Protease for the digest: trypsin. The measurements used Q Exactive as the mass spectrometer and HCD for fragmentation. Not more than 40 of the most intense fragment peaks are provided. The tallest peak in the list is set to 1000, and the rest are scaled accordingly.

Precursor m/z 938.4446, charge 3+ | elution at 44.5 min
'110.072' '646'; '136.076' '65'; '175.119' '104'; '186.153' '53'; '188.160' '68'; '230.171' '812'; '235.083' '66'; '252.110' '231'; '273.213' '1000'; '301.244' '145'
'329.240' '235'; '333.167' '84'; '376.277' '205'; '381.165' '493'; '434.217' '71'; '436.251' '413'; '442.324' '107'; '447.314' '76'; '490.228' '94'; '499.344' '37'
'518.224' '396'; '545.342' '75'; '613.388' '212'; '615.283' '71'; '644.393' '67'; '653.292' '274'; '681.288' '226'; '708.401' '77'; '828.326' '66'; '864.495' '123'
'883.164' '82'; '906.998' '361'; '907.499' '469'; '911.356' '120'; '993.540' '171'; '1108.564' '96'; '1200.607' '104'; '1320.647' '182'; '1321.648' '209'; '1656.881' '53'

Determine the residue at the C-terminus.
Arginine, i.e. R.

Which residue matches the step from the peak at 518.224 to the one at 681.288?
Gap of 163.064 observed, consistent with residue mass 163.063 for tyrosine (Y).

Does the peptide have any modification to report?
Yes, it carries a TMT 6/10/11-plex tag on the N-terminus, trioxidation on C1 and oxidation on M4.

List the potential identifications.
(tmt)-C(triox)HYM(ox)TIHNVTPDDEGVYSVIAR
Reliability: 90%

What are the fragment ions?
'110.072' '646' [H immonium]; '136.076' '65' [Y immonium]; '175.119' '104' [y1]; '186.153' '53' [none]; '188.160' '68' [none]; '230.171' '812' [tag ion]; '235.083' '66' [none]; '252.110' '231' [none]; '273.213' '1000' [none]; '301.244' '145' [none]
'329.240' '235' [none]; '333.167' '84' [none]; '376.277' '205' [none]; '381.165' '493' [b1]; '434.217' '71' [none]; '436.251' '413' [none]; '442.324' '107' [none]; '447.314' '76' [none]; '490.228' '94' [a2]; '499.344' '37' [none]
'518.224' '396' [b2]; '545.342' '75' [y5]; '613.388' '212' [none]; '615.283' '71' [none]; '644.393' '67' [none]; '653.292' '274' [a3]; '681.288' '226' [b3]; '708.401' '77' [y6]; '828.326' '66' [b4]; '864.495' '123' [y8]
'883.164' '82' [none]; '906.998' '361' [none]; '907.499' '469' [none]; '911.356' '120' [b5-H2O]; '993.540' '171' [y9]; '1108.564' '96' [y10]; '1200.607' '104' [none]; '1320.647' '182' [y12]; '1321.648' '209' [y12 iso1]; '1656.881' '53' [none]

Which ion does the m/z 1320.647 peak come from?
The ion y12 gives the peak at m/z 1320.647; it corresponds to the last 12 residues (PDDEGVYSVIAR), charge 1+.